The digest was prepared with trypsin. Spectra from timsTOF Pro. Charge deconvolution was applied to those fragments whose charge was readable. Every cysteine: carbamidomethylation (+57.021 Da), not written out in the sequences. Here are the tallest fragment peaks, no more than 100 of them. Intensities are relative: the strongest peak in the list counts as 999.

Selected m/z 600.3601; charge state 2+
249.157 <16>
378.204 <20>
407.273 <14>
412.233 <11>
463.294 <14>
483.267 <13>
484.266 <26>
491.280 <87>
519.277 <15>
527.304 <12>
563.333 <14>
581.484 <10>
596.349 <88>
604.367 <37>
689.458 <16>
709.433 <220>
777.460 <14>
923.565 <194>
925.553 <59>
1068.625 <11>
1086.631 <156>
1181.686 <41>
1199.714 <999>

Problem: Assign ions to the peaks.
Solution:
| m/z | ion |
|---|---|
| 412.233 | y3 |
| 483.267 | y4 |
| 596.349 | y5 |
| 709.433 | y6 |
| 923.565 | y7 |
| 1086.631 | y8 |
| 491.280 | b3 |
| 604.367 | b4 |
| 925.553 | b7 |
| 527.304 | b8^2 |
| 249.157 | a2 |
| 463.294 | a3 |
| 1199.714 | precursor |
| 378.204 | internal YK[hydroxyisobutyryl] |

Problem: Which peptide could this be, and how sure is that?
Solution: IYK[hydroxyisobutyryl]LLAHQK [0.90]

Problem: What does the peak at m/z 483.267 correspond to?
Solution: The identity of the m/z 483.267 peak is y4: the last 4 residues (AHQK), charge 1+.

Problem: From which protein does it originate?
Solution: ATP-dependent 6-phosphofructokinase, liver type (Pfkl, P12382), residues 384 to 392.

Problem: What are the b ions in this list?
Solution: b3, b4, b7 and b8.